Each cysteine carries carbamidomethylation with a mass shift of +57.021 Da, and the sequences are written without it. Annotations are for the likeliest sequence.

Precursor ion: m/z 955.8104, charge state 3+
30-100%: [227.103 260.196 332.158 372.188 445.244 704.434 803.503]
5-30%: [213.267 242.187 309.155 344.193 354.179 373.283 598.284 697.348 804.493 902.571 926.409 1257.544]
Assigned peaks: 260.196 -> y2; 373.283 -> y3; 704.434 -> y6; 803.503 -> y7; 902.571 -> y8; 372.188 -> b4; 598.284 -> b6; 697.348 -> b7; 926.409 -> b9; 1257.544 -> b12; 242.187 -> y2-H2O; 354.179 -> b4-H2O; 344.193 -> a4; 227.103 -> internal-EP; 332.158 -> internal-PSF; 445.244 -> internal-PSFL
Match: KGGEPEVNDTETYDNGEKVVPSFLLK
Confidence: 90%
Runners-up: none in contention
Modified residues: none
Formula: C126H197N31O45
Mass error: +0.5 ppm
Cleavages seen: 10 of 25
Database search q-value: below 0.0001
Residues whose order the peaks leave open: K1-E4, P5-E6, N8-D9, T10-T12, Y13-K18, P21-F23, L25-K26

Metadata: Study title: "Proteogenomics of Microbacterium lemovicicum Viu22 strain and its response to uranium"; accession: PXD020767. Source organism: Microbacterium sp. LEw-1055. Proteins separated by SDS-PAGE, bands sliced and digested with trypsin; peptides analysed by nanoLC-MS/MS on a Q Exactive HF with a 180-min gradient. Experimental condition: strain: Viu22. Peptides were produced with trypsin as the protease. Tandem mass spectra were obtained on Q Exactive HF.